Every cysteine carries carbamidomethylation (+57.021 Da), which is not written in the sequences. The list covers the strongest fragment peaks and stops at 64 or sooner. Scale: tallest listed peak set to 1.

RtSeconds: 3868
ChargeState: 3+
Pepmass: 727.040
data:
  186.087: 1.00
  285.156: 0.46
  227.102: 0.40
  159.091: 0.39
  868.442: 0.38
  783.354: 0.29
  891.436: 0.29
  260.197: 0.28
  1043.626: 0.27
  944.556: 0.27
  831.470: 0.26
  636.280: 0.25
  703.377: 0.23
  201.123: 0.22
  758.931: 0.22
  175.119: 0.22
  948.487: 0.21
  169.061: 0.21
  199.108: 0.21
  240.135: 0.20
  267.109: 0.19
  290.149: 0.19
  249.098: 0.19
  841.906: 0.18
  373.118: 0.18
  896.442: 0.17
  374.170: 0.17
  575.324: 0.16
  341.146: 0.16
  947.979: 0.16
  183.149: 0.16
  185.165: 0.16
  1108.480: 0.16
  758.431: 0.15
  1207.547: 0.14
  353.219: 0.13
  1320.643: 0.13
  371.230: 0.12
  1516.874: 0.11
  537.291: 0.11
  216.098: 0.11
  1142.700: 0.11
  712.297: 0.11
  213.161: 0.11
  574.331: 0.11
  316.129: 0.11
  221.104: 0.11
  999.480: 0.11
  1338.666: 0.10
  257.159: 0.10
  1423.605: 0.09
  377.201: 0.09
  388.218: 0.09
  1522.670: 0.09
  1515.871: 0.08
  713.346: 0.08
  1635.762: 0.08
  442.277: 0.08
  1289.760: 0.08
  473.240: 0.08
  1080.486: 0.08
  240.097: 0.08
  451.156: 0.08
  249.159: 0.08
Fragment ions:
m/z 260.20: y2 +LK
m/z 575.32: y4 +WE
m/z 841.91: y14++
m/z 891.44: y15++ +V
m/z 947.98: y16++ +L
m/z 186.09: b2 +AN
m/z 285.16: b3 +V
m/z 371.23: y3-H2O
m/z 169.06: b2-NH3
m/z 868.44: b9-H2O
m/z 257.16: a3
m/z 159.09: imm. W
m/z 948.49: y16++ isotope
Peptide matches:
1. ANVLVTCGADRNAYVWELK	90%
Monoisotopic mass: 2178.0892 Da; Matched intensity: 34%; Cleavages seen: 6 of 18; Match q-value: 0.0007; Taxon: Dreissena polymorpha; Order taken from the database: A1-N2, T6-V15, W16-E17, L18-K19

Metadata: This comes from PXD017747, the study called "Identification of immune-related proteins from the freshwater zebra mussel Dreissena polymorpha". Taxon: Dreissena polymorpha. Cleaved with trypsin. Instrument of acquisition: Q Exactive HF.